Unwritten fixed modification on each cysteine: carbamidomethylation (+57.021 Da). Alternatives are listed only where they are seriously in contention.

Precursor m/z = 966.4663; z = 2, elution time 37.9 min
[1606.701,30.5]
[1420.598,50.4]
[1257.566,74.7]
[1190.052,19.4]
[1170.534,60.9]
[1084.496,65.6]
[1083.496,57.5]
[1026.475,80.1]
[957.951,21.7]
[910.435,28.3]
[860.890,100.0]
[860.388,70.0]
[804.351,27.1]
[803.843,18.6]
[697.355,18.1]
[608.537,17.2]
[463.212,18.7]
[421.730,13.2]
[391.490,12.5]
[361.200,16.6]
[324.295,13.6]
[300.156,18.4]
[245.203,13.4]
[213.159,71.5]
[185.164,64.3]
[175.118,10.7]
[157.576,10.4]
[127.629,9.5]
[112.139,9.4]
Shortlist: {"IVIGQ[Deamidated]YSSGPSETNHWR": "99%"}
Calculated monoisotopic mass: 1930.9173 Da; Share of listed intensity explained: 82%; Bond coverage: 9 of 16; Source protein: Synaptotagmin-17 (SYT17, Q9BSW7); Location: 425-441
Matched peaks: [(175.118, "y1"), (361.200, "y2"), (1026.475, "y8"), (1083.496, "y9"), (1170.534, "y10"), (1257.566, "y11"), (1420.598, "y12"), (1606.701, "y14"), (803.843, "y14²⁺"), (860.388, "y15²⁺"), (213.159, "b2"), (185.164, "a2"), (957.951, "precursor-NH3²⁺"), (300.156, "int IGQ[Deamidated]"), (804.351, "y14²⁺ M+1"), (860.890, "y15²⁺ M+1"), (1084.496, "y9 M+1")]

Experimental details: The sample material stems from Homo sapiens. For digestion, trypsin was used. The fragmentation method was HCD.